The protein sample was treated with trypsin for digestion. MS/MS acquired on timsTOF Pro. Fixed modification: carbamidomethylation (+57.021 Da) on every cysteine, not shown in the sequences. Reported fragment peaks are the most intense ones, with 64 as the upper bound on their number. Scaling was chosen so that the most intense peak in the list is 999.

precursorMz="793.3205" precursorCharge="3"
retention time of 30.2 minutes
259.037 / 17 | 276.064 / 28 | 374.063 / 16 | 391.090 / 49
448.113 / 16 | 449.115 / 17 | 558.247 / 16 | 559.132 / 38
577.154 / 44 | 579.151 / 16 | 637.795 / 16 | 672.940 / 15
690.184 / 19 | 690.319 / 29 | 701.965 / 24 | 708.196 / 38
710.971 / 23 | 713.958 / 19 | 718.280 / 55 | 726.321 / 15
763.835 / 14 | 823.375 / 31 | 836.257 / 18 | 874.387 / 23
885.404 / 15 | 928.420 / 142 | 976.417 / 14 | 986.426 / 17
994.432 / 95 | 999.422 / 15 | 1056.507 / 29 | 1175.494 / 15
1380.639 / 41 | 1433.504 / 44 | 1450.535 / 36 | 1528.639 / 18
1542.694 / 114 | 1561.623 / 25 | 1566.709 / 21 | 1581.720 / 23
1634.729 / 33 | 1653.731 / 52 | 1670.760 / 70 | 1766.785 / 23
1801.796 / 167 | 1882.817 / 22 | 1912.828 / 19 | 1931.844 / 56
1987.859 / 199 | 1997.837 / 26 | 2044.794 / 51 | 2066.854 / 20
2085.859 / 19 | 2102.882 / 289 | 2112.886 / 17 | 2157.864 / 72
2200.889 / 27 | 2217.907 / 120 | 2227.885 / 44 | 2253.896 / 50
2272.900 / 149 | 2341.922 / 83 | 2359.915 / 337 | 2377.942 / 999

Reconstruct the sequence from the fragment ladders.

The 3+ precursor at m/z 793.3205 corresponds to a neutral mass of 2376.940 Da.

Series: y; read from: C-terminus; start: water plus a proton (19.018):
y(n) 558.247: +539.229 = residues left unassigned
y(n) 718.280: +160.033 = C(+57.02)
y(n) 928.420: +210.140 = perhaps L/I + P (order unknown)
y(n) 1056.507: +128.087 = K
y(n) 1542.694: +486.187 = residues left unassigned
y(n) 1670.760: +128.066 = Q
y(n) 1801.796: +131.036 = M
y(n) 1987.859: +186.063 = perhaps W, or A + D, or E + G (order unknown)
y(n) 2102.882: +115.023 = D
y(n) 2217.907: +115.025 = D
Spacing between the final y ion and MH+: 160.04 = C(+57.02)

The b-ion series, read from the N-terminus, with a start of 1.007 (one proton):
b2 276.064: +275.057 = perhaps C(+57.02) + D (order unknown)
b3 391.090: +115.026 = D
b4 448.113: +57.023 = G
b5 577.154: +129.041 = E
b6 708.196: +131.042 = M
b7 836.257: +128.061 = Q
b(n) 1450.535: +614.278 = residues left unassigned
b(n) 2044.794: +594.259 = residues left unassigned
b(n) 2157.864: +113.070 = L/I
b(n) 2272.900: +115.036 = D
End of the b ladder to MH+ - H2O: 87.04 = S

The complement of y 558.247 lies 224.09 from b 2044.794: perhaps H + S (order unknown)

What the steps support is CDDGEMQ[486.187 Da]K[210.140 Da]C[224.09 Da]LDS; they leave the rest open. Each L may be isoleucine.

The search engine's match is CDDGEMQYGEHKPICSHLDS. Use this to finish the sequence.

YGEH weighs 486.186, for the gap of 486.187.
PI weighs 210.137, for the gap of 210.140.
SH weighs 224.091, for the gap of 224.09.
Calculated mass 2376.941 Da; observed 2376.940 Da.

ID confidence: 99%
Labelled peaks:
276.064  b(2)
391.090  b(3)
448.113  b(4)
558.247  y(5)
577.154  b(5)
690.184  b(6)-H2O
690.319  y(12)++
708.196  b(6)
718.280  y(6)
836.257  b(7)
928.420  y(8)
994.432  y(17)++
1056.507  y(9)
1433.504  b(12)-NH3
1450.535  b(12)
1542.694  y(13)
1653.731  y(14)-NH3
1670.760  y(14)
1801.796  y(15)
1912.828  y(16)-H2O
1987.859  y(17)
2044.794  b(17)
2085.859  y(18)-NH3
2102.882  y(18)
2157.864  b(18)
2200.889  y(19)-NH3
2217.907  y(19)
2272.900  b(19)
2377.942  prec